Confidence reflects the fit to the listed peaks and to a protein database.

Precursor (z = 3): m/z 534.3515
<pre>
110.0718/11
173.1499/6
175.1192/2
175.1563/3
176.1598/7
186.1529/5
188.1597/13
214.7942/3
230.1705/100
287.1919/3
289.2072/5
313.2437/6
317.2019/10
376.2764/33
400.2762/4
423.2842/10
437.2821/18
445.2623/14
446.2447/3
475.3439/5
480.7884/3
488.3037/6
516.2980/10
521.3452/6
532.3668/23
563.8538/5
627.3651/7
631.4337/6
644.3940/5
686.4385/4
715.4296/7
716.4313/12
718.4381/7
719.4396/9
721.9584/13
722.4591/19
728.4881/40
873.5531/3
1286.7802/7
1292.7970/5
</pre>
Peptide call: (tmt)-SQAK(tmt)PVGVK(tmt)
Est. probability: 99%
Elemental formula: C64[13C]12H132N15[15N]3O18
Calculated mass: 1600.0281 Da
Error: +2.9 ppm
Bond coverage: 8 of 8
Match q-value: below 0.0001
From protein: Activator of 90 kDa heat shock protein ATPase homolog 1 (Ahsa1, Q8BK64)
Protein's organism: Mus musculus
Measured neutral mass: 1600.033 Da
Assigned peaks: 376.2764: y1, 475.3439: y2, 532.3668: y3, 631.4337: y4, 728.4881: y5, 317.2019: b1, 445.2623: b2, 516.2980: b3, 873.5531: b4, 437.2821: b4^2+, 563.8538: b7^2+, 289.2072: a1, 488.3037: a3, 230.1705: intact tag

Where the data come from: The sample comes from Mus musculus. Sample details: material: skeletal muscle. Proteins were cut into peptides with trypsin. Analysis was carried out on Q Exactive HF.